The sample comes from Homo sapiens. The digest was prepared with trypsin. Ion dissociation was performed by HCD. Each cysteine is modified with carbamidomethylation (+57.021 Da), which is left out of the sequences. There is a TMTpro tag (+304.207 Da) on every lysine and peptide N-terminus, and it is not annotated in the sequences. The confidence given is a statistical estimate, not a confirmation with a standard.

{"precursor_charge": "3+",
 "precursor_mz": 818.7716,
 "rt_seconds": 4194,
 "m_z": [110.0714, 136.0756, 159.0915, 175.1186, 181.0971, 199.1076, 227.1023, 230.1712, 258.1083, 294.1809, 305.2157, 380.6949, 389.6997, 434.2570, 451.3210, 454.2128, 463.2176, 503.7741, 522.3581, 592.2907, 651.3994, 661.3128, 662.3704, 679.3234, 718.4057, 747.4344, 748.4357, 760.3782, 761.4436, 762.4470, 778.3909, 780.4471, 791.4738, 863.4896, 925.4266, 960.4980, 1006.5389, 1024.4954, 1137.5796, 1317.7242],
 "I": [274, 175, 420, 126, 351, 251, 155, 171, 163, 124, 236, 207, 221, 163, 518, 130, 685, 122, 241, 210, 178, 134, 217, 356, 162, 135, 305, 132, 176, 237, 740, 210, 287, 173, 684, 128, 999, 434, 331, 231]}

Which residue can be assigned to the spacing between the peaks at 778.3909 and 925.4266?
The gap amounts to 147.0357; the matching residue is methionine (M) with oxidation at residue mass 147.0354.

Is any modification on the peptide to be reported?
Yes. Mods: oxidation on M6.

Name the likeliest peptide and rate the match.
1. DGDSVM(+15.99)VLPTIPEEEAK	99%

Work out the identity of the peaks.
internal-PT-H2O (181.10), internal-PT (199.11), internal-PE (227.10), whole tag (305.22), y1 (451.32), y6++ (503.77), y2 (522.36), b3 (592.29), y3 (651.40), b4-H2O (661.31), b4 (679.32), b5-H2O (760.38), b5 (778.39), y4 (780.45), b6 (925.43), b7-CH4SO (960.50), y6 (1006.54), b7 (1024.50), b8 (1137.58), y9 (1317.72)

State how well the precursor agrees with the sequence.
Using the theoretical m/z of 818.7692, one obtains an error of +3.0 ppm.

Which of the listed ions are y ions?
y1, y2, y3, y4, y6 and y9.

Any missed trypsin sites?
Zero.

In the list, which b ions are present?
b3, b4, b5, b6, b7 and b8.